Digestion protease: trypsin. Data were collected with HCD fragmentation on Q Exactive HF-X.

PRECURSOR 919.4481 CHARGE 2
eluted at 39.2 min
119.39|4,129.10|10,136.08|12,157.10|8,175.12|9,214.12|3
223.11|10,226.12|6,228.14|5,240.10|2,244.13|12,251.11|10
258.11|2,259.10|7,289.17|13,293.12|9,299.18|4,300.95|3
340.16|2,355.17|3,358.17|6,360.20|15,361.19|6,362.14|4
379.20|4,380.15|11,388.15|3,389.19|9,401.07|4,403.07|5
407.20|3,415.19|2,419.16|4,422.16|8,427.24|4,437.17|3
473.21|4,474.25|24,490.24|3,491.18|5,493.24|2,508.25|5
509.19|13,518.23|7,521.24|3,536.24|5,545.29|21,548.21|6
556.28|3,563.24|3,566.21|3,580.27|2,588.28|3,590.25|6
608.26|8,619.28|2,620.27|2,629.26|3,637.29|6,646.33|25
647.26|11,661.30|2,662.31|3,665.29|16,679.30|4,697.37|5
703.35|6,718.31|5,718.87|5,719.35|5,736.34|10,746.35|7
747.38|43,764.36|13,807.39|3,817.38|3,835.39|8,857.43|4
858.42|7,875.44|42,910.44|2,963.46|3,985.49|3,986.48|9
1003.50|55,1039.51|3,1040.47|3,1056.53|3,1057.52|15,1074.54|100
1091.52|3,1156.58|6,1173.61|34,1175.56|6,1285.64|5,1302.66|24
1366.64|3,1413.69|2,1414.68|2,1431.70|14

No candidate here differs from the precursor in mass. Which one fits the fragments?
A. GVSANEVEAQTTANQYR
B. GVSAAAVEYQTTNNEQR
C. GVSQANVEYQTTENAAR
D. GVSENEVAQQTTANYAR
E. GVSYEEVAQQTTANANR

Answer: E

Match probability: 99%
Labelled peaks: 129.10 = a2+ | 136.08 = imm. Y | 157.10 = b2+ | 175.12 = y1+ | 223.11 = internal SY-CO | 226.12 = b3-H2O+ | 244.13 = b3+ | 251.11 = internal SY | 259.10 = internal EE | 289.17 = y2+ | 293.12 = internal YE | 299.18 = internal VAQ | 340.16 = internal EEV-H2O | 358.17 = internal EEV | 360.20 = y3+ | 362.14 = internal SYE-H2O | 379.20 = a4+ | 380.15 = internal SYE | 389.19 = b4-H2O+ | 407.20 = b4+ | 422.16 = internal YEE | 427.24 = internal VAQQ | 474.25 = y4+ | 508.25 = a5+ | 509.19 = internal SYEE | 518.23 = b5-H2O+ | 536.24 = b5+ | 545.29 = y5+ | 637.29 = a6+ | 646.33 = y6+ | 665.29 = b6+ | 746.35 = b7-H2O+ | 747.38 = y7+ | 764.36 = b7+ | 817.38 = b8-H2O+ | 835.39 = b8+ | 857.43 = y8-H2O+ | 858.42 = y8-NH3+ | 875.44 = y8+ | 963.46 = b9+ | 985.49 = y9-H2O+ | 986.48 = y9-NH3+ | 1003.50 = y9+ | 1056.53 = y10-H2O+ | 1057.52 = y10-NH3+ | 1074.54 = y10+ | 1091.52 = b10+ | 1156.58 = y11-NH3+ | 1173.61 = y11+ | 1302.66 = y12+ | 1413.69 = y13-H2O+ | 1414.68 = y13-NH3+ | 1431.70 = y13+